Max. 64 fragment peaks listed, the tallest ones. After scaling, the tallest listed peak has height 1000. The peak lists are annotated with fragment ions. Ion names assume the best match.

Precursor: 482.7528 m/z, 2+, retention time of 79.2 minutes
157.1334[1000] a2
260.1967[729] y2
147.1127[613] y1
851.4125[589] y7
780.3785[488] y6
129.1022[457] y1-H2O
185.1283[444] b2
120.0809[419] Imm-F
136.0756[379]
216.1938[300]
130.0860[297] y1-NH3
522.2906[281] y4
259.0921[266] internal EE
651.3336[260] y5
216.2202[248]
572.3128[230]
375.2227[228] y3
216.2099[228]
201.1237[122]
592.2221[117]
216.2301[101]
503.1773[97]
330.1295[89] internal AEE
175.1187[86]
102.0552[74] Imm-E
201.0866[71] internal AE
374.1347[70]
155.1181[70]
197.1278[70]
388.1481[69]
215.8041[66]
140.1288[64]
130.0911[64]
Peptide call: LAEEFDIK (prob. 0.99)
Chemical formula: C44H69N9O15
Calculated mass: 963.4913 Da
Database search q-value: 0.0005
Observed mass: 963.491 Da
Order taken from the database: none

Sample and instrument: The sample material stems from Nautilia sp. PV-1. Experimental condition: strain: PV-1; material: cells; genome: NZ_CP026530. Proteins were proteolysed with trypsin. The instrument used was Q Exactive HF.